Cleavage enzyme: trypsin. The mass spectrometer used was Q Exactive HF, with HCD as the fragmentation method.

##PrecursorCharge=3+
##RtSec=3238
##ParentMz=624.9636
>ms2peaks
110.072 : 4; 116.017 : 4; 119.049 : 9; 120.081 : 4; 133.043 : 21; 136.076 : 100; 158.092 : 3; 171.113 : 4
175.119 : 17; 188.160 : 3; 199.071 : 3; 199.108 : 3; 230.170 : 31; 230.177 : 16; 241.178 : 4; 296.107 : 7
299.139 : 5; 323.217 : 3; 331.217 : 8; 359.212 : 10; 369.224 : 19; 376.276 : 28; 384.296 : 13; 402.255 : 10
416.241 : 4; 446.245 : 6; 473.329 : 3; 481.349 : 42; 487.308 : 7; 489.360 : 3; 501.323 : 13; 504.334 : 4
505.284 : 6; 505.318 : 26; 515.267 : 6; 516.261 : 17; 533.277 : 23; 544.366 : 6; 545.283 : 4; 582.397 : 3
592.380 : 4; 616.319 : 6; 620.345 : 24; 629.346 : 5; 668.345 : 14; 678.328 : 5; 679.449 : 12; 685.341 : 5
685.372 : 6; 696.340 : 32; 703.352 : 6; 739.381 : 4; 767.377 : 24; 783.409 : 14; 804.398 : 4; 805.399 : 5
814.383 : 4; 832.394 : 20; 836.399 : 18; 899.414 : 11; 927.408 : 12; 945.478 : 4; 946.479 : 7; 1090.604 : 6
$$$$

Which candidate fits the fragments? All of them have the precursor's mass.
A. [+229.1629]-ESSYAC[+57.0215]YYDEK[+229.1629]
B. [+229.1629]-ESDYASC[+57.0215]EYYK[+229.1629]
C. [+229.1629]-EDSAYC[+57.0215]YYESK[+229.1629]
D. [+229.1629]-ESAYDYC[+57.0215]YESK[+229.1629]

A.

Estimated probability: 0.99
Peak assignments: Imm-Y = 136.076; b4+ = 696.340; cleaved tag = 230.170; y1+ = 376.276; y2+ = 505.318; y3+ = 620.345; b5+ = 767.377; b3+ = 533.277; Imm-C(cam) = 133.043; a4+ = 668.345; y4+ = 783.409; b6+ = 927.408; a6+ = 899.414; b1+ = 359.212; a1+ = 331.217; y5+ = 946.479; y2-H2O+ = 487.308; b2+ = 446.245; b3-H2O+ = 515.267; a3+ = 505.284; b4-H2O+ = 678.328; a5+ = 739.381